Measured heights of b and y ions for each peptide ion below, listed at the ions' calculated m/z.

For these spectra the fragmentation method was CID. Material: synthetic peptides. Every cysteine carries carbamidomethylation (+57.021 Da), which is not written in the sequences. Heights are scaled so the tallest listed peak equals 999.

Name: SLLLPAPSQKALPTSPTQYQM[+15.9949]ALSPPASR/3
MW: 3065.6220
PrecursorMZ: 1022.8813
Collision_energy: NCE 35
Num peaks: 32
314.207 40 b3+
427.292 40 b4+
527.294 440 y5+
595.381 20 b6+
614.326 210 y6+
727.410 40 y7+
781.885 70 y14++
798.447 40 y8+
825.401 40 y15++
907.525 20 b9+
916.020 30 b18++
924.451 230 y17++
945.482 30 y9+
980.993 10 y18++
997.552 40 b19++
1061.581 30 b20++
1073.541 30 y10+
1080.560 10 y20++
1106.657 20 b11+
1135.099 40 b21++
1170.617 50 b22++
1219.741 190 b12+
1227.159 250 b23++
1236.604 160 y11+
1270.675 569 b24++
1272.150 320 y24++
1320.676 999 y25++
1377.218 10 y26++
1403.246 40 b27++
1417.841 20 b14+
1504.873 20 b15+
1562.763 20 y14+

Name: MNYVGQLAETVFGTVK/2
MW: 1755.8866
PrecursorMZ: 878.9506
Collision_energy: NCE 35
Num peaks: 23
347.229 40 y3+
404.250 100 y4+
409.154 300 b3+
508.222 130 b4+
551.319 300 y5+
565.244 30 b5+
650.387 140 y6+
674.877 50 y13++
693.302 90 b6+
751.435 320 y7+
806.387 210 b7+
813.430 20 y15++
951.515 919 y9+
1006.466 100 b9+
1064.599 500 y10+
1107.514 60 b10+
1192.657 160 y11+
1206.582 80 b11+
1249.679 999 y12+
1348.747 300 y13+
1353.651 110 b12+
1410.672 60 b13+
1511.720 80 b14+

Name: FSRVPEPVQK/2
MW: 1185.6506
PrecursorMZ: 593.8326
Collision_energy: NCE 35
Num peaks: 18
235.108 10 b2+
275.171 110 y2+
374.240 50 y3+
391.209 90 b3+
407.216 140 b7++
456.751 110 b8++
471.293 739 y4+
476.782 20 y8++
490.277 140 b4+
520.780 220 b9++
587.330 20 b5+
697.388 180 y6+
716.373 999 b6+
796.456 80 y7+
813.425 40 b7+
912.494 699 b8+
952.557 20 y8+
1040.552 370 b9+

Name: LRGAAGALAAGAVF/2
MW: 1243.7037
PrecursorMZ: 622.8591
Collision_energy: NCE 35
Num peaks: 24
265.155 100 y2+
270.192 20 b2+
299.177 40 b7++
393.213 30 y4+
398.251 40 b4+
426.756 40 b10++
455.267 170 b11++
464.250 50 y5+
469.288 80 b5+
490.785 739 b12++
526.310 230 b6+
535.287 40 y6+
540.320 999 b13++
597.347 60 b7+
648.372 30 y7+
710.431 100 b8+
776.430 10 y9+
781.468 160 b9+
847.467 10 y10+
852.505 150 b10+
909.526 40 b11+
975.526 10 y12+
980.564 360 b12+
1079.632 30 b13+